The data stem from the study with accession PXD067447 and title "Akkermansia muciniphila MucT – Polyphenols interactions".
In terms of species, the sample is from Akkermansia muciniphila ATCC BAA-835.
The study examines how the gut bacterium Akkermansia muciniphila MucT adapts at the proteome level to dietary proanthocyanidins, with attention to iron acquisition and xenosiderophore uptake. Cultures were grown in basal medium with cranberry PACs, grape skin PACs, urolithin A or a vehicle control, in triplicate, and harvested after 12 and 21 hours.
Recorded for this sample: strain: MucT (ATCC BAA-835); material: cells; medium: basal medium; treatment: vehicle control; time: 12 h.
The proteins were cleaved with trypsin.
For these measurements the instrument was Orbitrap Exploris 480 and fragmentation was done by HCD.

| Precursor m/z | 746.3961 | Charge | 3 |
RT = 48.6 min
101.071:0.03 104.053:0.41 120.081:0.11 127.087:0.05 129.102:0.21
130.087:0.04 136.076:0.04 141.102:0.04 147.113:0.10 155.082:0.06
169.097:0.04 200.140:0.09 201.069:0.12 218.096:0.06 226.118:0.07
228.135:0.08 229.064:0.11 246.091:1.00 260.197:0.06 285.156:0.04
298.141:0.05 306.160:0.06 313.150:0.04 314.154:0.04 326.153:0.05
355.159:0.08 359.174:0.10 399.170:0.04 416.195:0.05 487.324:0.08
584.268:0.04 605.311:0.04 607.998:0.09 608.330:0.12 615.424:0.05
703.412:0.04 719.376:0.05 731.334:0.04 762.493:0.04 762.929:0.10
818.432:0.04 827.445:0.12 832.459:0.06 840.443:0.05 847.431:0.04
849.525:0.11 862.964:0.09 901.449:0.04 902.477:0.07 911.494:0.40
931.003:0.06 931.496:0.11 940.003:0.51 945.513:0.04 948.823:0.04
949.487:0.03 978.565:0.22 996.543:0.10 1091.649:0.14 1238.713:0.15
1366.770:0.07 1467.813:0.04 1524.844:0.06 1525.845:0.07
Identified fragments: y1 +K = 147.113; y2 +I = 260.197; y4 +NL = 487.324; y5 +K = 615.424; y6 +F = 762.493; y7 +S = 849.525; y8 +E = 978.565; y9 +I = 1091.649; y10 +F = 1238.713; y11 +Q = 1366.770; y12 +T = 1467.813; y13 +G = 1524.844; y13 2+ = 762.929; y14 2+ +E = 827.445; y15 2+ +A = 862.964; y16 2+ +P = 911.494; y17 2+ +G = 940.003; y18 2+ +I = 996.543; b2 +MN = 246.091; b3 +I = 359.174; b4 +G = 416.195; y1-H2O = 129.102; y1-NH3 = 130.087; y14-H2O 2+ = 818.432; y16-H2O 2+ = 902.477; y17-H2O 2+ = 931.003; y17-NH3 2+ = 931.496; b2-NH3 = 229.064; b4-NH3 = 399.170; a2 = 218.096; int. GP-CO = 127.087; int. PA-CO = 141.102; int. GP = 155.082; int. PA = 169.097; int. NI-CO = 200.140; int. GPA = 226.118; int. NI = 228.135; int. NIG = 285.156; int. PAE = 298.141; int. GPAE = 355.159; int. PAEGTQ = 584.268; imm Q = 101.071; imm M = 104.053; imm F = 120.081; y13 13C = 1525.845
Suggested sequence: MNIGPAEGTQFIESFKNLIK
Confidence in the match: 99%
Chemical formula: C101H161N25O30S
Share of listed intensity explained: 85%
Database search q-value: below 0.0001
Source protein: Triosephosphate isomerase (tpiA, B2UP29)
Position in protein: 13-32
Measured neutral mass: 2236.166 Da